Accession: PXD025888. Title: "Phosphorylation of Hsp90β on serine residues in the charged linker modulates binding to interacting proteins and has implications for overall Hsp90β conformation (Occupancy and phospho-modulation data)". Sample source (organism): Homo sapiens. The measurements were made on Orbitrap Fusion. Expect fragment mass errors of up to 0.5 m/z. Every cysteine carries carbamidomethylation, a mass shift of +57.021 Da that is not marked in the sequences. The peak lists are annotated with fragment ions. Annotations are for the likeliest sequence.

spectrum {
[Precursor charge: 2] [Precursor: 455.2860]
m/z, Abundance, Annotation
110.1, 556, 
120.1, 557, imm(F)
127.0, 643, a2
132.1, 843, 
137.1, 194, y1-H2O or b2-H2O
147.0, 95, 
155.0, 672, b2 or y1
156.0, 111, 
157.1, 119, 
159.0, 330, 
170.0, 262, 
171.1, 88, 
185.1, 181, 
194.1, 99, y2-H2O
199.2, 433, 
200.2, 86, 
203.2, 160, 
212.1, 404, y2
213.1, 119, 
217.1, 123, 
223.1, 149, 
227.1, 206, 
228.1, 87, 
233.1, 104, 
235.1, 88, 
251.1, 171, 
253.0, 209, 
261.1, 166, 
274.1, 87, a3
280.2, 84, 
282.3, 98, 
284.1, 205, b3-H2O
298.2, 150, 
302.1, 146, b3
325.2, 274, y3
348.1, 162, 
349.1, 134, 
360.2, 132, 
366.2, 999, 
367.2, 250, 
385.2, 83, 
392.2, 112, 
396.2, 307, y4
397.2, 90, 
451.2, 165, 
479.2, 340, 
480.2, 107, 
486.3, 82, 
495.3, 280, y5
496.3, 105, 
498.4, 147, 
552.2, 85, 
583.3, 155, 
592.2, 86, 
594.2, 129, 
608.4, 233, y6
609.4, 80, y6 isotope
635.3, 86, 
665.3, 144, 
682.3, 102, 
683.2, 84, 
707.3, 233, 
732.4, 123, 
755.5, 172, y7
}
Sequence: GPFLVALGK[Label:13C(6)15N(2)]
Match probability: 0.99
Also possible: -
Modifications: a heavy SILAC label on K9 | Backbone bonds with an ion: 6 of 8 | Protein match: PDZ and LIM domain protein 5 (PDLIM5, Q96HC4) | Organism: Homo sapiens | Neutral mass: 908.557 Da